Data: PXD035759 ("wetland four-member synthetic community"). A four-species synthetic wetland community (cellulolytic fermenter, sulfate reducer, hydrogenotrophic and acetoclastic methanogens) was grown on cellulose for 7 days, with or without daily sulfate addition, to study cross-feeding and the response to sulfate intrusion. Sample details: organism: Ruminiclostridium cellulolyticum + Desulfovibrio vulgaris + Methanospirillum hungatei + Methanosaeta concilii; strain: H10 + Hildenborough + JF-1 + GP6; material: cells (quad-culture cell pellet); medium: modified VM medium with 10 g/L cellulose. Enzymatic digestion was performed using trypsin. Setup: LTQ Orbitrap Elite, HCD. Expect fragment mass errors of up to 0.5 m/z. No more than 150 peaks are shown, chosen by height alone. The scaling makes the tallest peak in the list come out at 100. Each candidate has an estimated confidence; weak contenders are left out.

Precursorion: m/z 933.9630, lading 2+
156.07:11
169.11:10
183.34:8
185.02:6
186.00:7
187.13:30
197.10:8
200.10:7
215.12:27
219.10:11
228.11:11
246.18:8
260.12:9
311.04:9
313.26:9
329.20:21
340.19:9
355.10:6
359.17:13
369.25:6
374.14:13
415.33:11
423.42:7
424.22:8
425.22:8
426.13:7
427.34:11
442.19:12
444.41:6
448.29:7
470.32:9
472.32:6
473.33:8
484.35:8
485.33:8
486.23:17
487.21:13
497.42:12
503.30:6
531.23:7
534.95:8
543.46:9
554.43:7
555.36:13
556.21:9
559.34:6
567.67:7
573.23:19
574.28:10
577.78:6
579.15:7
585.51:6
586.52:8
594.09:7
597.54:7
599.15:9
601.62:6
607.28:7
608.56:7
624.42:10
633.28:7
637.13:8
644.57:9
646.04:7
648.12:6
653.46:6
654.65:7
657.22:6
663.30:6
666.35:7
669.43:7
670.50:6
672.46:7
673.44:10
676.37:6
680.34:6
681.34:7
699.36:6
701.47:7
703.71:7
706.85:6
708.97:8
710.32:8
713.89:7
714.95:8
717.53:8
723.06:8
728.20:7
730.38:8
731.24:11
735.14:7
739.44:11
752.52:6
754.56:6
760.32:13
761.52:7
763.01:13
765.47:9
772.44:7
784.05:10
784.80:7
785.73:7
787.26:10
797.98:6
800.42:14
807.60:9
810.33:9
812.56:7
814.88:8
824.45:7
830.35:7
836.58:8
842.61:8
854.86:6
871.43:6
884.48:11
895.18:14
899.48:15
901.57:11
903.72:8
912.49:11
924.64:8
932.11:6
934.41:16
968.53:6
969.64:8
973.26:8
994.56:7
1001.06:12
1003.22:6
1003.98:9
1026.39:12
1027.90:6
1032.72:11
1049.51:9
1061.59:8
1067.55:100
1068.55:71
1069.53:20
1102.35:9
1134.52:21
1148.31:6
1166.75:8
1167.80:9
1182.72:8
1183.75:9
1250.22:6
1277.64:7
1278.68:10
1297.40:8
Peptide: TLLNMQVPAGNELAGMAH
P(correct): 99%
Lower-ranked matches: none in contention
Modifications: none; Chemical formula: C79H131N23O25S2; Theoretical neutral mass: 1865.9128 Da; Precursor error: -0.7 ppm; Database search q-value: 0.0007; Protein's organism: Ruminiclostridium cellulolyticum; Neutral mass: 1865.911 Da; Residues whose order the peaks leave open: T1-L2, L3-N4, P8-A9, G10-N11, G15-A17
Labelled peaks:
y1	156.07
a2	187.13
b2-H2O	197.10
b2	215.12
y3-H2O	340.19
y4	415.33
b4-H2O	424.22
b4-NH3	425.22
b4	442.19
y5	486.23
b5-H2O	555.36
b5	573.23
y6	599.15
a6	673.44
b6	701.47
y7-H2O	710.32
y7	728.20
a7	772.44
b7	800.42
y8-H2O	824.45
y9	899.48
b9	968.53
y11-H2O	1049.51
y11	1067.55
y11 isotope	1068.55
y13-NH3	1277.64